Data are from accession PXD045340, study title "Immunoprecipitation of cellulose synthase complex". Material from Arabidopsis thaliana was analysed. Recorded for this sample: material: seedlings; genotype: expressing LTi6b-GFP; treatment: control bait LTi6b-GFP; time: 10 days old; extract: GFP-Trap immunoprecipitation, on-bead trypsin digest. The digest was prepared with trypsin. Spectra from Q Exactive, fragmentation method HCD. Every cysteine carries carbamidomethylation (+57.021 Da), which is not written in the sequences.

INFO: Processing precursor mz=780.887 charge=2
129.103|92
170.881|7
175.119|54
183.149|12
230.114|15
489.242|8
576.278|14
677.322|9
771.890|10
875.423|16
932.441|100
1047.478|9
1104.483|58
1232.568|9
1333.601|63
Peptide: KVTQGDGPTTSGAADR
Estimated probability: 0.99
Mods: none | Calculated monoisotopic mass: 1559.7540 Da | Share of listed intensity explained: 77% | Bonds covered: 10 of 15 | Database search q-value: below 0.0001
Labelled peaks: y1 at 175.119 | y5 at 489.242 | y6 at 576.278 | y7 at 677.322 | y9 at 875.423 | y10 at 932.441 | y11 at 1047.478 | y12 at 1104.483 | y13 at 1232.568 | y14 at 1333.601 | prec-H2O 2+ at 771.890 | internal-TQ at 230.114